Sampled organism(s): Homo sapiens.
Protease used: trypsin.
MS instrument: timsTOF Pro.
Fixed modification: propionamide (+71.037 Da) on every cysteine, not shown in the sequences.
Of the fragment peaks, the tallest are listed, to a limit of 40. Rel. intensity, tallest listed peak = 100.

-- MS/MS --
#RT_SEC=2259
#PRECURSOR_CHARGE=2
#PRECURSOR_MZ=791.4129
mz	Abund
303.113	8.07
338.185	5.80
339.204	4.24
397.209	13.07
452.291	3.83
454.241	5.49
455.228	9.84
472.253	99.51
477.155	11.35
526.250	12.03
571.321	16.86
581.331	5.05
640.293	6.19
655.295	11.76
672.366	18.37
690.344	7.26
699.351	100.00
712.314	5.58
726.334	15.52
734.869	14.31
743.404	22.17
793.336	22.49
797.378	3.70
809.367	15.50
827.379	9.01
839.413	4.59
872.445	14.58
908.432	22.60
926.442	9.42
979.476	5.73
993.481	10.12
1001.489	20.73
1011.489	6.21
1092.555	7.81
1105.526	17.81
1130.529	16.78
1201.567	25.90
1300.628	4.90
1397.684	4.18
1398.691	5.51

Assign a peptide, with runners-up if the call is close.
IAPVAEEEATVPNNK
Match probability: 99%
Runners-up: none

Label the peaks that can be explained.
| m/z | ion |
|---|---|
| 339.204 | internal APVA |
| 397.209 | internal PVAE |
| 452.291 | b5 |
| 454.241 | y4-H2O |
| 455.228 | y4-NH3 |
| 472.253 | y4 |
| 526.250 | internal PVAEE |
| 571.321 | y5 |
| 581.331 | b6 |
| 655.295 | internal PVAEEE |
| 672.366 | y6 |
| 690.344 | y13-H2O^2 |
| 699.351 | y13^2 |
| 734.869 | y14^2 |
| 743.404 | y7 |
| 839.413 | b8 |
| 872.445 | y8 |
| 993.481 | b10-H2O |
| 1001.489 | y9 |
| 1011.489 | b10 |
| 1092.555 | b11-H2O |
| 1130.529 | y10 |
| 1201.567 | y11 |
| 1300.628 | y12 |
| 1397.684 | y13 |
| 1398.691 | y13 isotope |

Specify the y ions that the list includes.
y4, y5, y6, y7, y8, y9, y10, y11, y12, y13 and y14.

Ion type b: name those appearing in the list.
b5, b6, b8 and b10.

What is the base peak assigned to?
The annotation at m/z 699.351 is y13^2, which stands for the last 13 residues (PVAEEEATVPNNK), charge 2+.